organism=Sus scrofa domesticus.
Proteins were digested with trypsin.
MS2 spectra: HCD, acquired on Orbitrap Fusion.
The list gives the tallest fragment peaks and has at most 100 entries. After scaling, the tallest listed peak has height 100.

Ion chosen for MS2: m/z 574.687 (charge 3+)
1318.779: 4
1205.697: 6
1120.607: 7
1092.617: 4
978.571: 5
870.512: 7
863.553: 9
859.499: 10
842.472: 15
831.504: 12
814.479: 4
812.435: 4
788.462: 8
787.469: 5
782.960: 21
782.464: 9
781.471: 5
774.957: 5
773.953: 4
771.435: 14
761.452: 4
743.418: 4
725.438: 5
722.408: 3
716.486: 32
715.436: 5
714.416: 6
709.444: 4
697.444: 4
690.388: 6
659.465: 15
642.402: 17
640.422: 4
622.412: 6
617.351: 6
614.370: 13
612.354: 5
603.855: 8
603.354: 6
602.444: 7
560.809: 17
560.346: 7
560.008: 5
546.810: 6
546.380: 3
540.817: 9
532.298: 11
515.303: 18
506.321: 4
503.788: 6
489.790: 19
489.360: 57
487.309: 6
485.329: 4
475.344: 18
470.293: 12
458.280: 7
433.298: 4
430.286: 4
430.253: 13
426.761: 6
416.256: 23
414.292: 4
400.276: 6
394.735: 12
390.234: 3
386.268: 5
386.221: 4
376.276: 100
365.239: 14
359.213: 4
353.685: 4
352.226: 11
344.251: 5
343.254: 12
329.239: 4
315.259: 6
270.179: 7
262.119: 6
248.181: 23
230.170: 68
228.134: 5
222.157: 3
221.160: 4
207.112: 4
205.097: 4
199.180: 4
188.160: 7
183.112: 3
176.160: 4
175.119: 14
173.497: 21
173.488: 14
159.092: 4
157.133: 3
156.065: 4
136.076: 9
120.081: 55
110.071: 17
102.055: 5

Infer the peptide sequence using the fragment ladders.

The precursor, m/z 574.687 with charge state 3+, has neutral mass 1721.039 Da.

We read the y series from the C-terminus, starting from water plus a proton (19.018):
y1 376.276: +357.258 = K(+229.16)
y2 489.360: +113.084 = L/I
y3 602.444: +113.084 = L/I
y4 659.465: +57.021 = G
y5 716.486: +57.021 = G
y6 863.553: +147.067 = F
From the last y ion up to MH+: 858.49 = a gap, left open

Series: b; read from: N-terminus; start: a proton (1.007):
b1 386.268: +385.261 = R with the terminal +229.16
b? 788.462: +402.194 = a gap, left open
b? 859.499: +71.037 = A
b? 1120.607: +261.108 = a gap, perhaps F + N
MH+ - H2O - last b ion: 583.43 = a gap, left open

Combined: [TMT6plex]-R[gap 402.194]AFGGLLK[TMT6plex]. These steps give only the mass of each gap. Any L could be I.

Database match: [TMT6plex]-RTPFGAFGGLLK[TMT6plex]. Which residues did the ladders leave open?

Gap 402.194 -> TPFG (402.190)
Calculated mass 1721.039 Da; observed 1721.039 Da.

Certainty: 99%
Ion assignments: 376.276 (y1), 489.360 (y2), 602.444 (y3), 659.465 (y4), 716.486 (y5), 863.553 (y6), 386.268 (b1), 788.462 (b5), 394.735 (b5²⁺), 859.499 (b6), 430.253 (b6²⁺), 503.788 (b7²⁺), 532.298 (b8²⁺), 1120.607 (b9), 560.809 (b9²⁺), 617.351 (b10²⁺), 1318.779 (y11-H2O), 470.293 (b2-NH3), 714.416 (b4-NH3), 771.435 (b5-NH3), 386.221 (b5-NH3²⁺), 842.472 (b6-NH3), 831.504 (a6), 1092.617 (a9), 205.097 (internal FG), 228.134 (internal GGL), 262.119 (internal FGG), 120.081 (imm. F), 230.170 (tag ion)